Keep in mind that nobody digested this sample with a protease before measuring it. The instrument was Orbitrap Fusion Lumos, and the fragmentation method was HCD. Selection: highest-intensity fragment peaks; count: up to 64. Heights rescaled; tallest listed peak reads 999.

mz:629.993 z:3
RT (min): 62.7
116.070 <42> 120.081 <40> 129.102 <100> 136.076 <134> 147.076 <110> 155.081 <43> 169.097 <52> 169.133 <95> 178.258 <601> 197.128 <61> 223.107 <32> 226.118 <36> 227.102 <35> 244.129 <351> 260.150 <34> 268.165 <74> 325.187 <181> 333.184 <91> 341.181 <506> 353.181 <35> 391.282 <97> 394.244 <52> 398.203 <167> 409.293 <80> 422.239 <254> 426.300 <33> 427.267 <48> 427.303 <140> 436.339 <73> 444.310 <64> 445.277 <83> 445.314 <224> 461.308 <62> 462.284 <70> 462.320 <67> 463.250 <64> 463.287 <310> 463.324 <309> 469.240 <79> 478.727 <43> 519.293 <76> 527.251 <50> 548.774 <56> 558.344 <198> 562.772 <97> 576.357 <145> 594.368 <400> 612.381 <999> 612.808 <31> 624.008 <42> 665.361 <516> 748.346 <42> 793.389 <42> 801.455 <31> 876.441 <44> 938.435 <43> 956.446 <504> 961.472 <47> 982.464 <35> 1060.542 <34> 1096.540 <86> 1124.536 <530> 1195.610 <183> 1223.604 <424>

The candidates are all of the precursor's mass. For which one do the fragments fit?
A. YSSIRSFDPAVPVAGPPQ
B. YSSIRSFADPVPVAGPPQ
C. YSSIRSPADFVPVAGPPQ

Option: A; peptide: YSSIRSFDPAVPVAGPPQ. The b and y ion matches total 12 for A, 9 for B and 9 for C.

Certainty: almost certain
Peak identities: immonium F 120.08; immonium Y 136.08; y1 147.08; a2 223.11; y2-H2O 226.12; y2-NH3 227.10; y2 244.13; int PAV 268.17; int PVAG 325.19; y3 341.18; y4 398.20; int PVAGP 422.24; y5 469.24; b8++ 478.73; int PVAGPP 519.29; b9++ 527.25; b10++ 562.77; y7 665.36; b8-H2O 938.44; b8 956.45; a10 1096.54; b10 1124.54; a11 1195.61; b11 1223.60